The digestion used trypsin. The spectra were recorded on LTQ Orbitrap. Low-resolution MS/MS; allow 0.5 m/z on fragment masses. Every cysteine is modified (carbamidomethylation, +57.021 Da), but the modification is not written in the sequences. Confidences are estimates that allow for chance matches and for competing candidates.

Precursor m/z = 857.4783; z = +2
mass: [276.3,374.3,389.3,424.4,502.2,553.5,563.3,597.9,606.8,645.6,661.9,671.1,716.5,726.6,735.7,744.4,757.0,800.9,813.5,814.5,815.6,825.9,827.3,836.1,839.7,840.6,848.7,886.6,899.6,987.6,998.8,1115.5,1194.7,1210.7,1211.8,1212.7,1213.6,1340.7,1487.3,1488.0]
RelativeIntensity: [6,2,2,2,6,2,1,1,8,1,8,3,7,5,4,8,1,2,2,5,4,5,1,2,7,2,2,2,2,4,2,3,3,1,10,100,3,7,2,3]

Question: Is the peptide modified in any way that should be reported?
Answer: Modified: yes (a heavy SILAC label on K15).

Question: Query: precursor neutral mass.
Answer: Evaluating 2 × (m/z − 1.00728) gives 1712.942 Da.

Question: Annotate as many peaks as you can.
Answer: 374.3 [b3]; 424.4 [y4]; 502.2 [b4]; 553.5 [y5]; 606.8 [y11++]; 661.9 [y12-H2O++]; 671.1 [y12++]; 716.5 [y6]; 744.4 [y13++]; 899.6 [b8]; 987.6 [y9]; 1115.5 [y10]; 1194.7 [y11-H2O]; 1212.7 [y11]; 1213.6 [y11 13C]; 1340.7 [y12]

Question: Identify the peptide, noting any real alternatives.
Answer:
#1 ILFQPQTAVYESLAK[Label:13C(6)], probability 99%